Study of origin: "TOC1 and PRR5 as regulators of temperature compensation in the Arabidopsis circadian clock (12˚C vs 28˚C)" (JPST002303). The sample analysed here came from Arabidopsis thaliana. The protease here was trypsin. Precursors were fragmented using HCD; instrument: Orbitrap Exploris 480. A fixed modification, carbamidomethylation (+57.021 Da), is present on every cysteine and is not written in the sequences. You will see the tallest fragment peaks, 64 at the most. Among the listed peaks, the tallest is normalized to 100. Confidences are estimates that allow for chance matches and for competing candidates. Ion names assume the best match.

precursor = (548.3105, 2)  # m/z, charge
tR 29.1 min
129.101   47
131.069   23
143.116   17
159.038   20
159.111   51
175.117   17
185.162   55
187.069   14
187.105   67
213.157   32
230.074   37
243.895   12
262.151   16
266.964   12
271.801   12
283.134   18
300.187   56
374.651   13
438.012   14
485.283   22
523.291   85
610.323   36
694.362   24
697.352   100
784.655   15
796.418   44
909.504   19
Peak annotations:
175.12  y1
523.29  y5
262.15  y5++
610.32  y6
697.35  y7
796.42  y8
909.50  y9
187.11  b2
300.19  b3
159.11  a2
185.16  VL-CO internal
213.16  VL internal
Assignment: SVLVSSPPPGR
Assignment confidence: 99%
Other possibilities: none
Mods: none; Formula: C48H82N14O15; Cleavages seen: 6 of 10; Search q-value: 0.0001; Neutral mass: 1094.606 Da